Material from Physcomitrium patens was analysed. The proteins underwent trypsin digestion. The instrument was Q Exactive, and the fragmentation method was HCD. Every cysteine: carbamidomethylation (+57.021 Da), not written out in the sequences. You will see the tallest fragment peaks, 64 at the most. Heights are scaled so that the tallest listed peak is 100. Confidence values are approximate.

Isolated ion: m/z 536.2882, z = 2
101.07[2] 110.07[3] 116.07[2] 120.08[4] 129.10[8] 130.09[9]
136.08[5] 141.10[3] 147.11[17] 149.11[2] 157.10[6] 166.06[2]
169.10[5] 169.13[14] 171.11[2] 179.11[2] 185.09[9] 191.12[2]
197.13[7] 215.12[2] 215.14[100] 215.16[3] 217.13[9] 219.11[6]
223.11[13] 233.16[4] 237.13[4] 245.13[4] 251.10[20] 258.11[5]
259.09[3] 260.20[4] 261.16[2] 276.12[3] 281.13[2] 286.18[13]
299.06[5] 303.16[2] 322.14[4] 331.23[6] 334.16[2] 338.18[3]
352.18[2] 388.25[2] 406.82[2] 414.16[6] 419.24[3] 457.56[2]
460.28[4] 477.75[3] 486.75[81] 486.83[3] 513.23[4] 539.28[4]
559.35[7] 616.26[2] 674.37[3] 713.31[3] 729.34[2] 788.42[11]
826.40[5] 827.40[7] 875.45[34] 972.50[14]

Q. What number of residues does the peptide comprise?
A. Residues: 10.

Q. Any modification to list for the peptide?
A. Nope.

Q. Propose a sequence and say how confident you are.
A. VPSNDVEALK
Certainty: secure, 99%

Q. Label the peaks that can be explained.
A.
  129.10 y1-H2O+
  130.09 y1-NH3+
  147.11 y1+
  157.10 PS-CO internal
  169.13 a2+
  185.09 PS internal
  197.13 b2+
  260.20 y2+
  331.23 y3+
  414.16 PSND internal
  460.28 y4+
  477.75 y9-H2O++
  486.75 y9++
  513.23 b5+
  559.35 y5+
  674.37 y6+
  788.42 y7+
  875.45 y8+
  972.50 y9+